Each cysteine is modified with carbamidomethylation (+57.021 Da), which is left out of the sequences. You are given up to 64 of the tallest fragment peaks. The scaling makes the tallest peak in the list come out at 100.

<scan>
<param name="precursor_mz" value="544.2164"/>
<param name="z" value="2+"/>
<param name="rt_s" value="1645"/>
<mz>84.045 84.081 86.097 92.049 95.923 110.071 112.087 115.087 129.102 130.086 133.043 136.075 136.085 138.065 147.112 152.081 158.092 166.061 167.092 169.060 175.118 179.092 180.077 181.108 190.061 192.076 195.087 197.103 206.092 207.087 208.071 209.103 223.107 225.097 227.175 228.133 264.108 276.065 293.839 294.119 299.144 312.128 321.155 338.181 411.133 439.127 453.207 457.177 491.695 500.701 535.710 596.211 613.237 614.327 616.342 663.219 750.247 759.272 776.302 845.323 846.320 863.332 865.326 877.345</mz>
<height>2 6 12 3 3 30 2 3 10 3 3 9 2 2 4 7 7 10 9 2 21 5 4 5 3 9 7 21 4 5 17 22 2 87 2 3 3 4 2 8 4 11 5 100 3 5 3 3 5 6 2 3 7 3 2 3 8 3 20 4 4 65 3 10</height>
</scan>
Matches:
#1 SHSYCDYR (prob. 99%)
Chemical formula: C45H62N14O16S | Precursor error: -0.6 ppm | Bonds covered: 7 of 7 | Measured neutral mass: 1086.418 Da | Residues whose order the peaks leave open: none
Explained peaks:
ion	m/z
Imm-H	110.071
Imm-R-NH3	112.087
Imm-C(cam)	133.043
Imm-Y	136.075
y1-NH3	158.092
y1	175.118
a2	197.103
b2-H2O	207.087
b2	225.097
int CD	276.065
b3-H2O	294.119
b3	312.128
y2-NH3	321.155
y2	338.181
int SYC	411.133
int YCD	439.127
y3	453.207
b4-H2O	457.177
y7-H2O^2	491.695
y7^2	500.701
y4-NH3	596.211
y4	613.237
b6	750.247
y5-NH3	759.272
y5	776.302
y6-H2O	845.323
y6-H2O+i	846.320
y6	863.332

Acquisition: Sample details: organism: bacterioplankton community (unclassified bacteria); material: seawater, 0.2-3 µm filter fraction (free-living bacteria); setting: coastal North Sea, 1 m depth, spring phytoplankton bloom; time: sampling day 7; time of day: 9 pm (late); fraction: gel slice 19. The enzyme used for digestion was trypsin. The peptide ions were fragmented by HCD; the mass spectrometer was Q Exactive.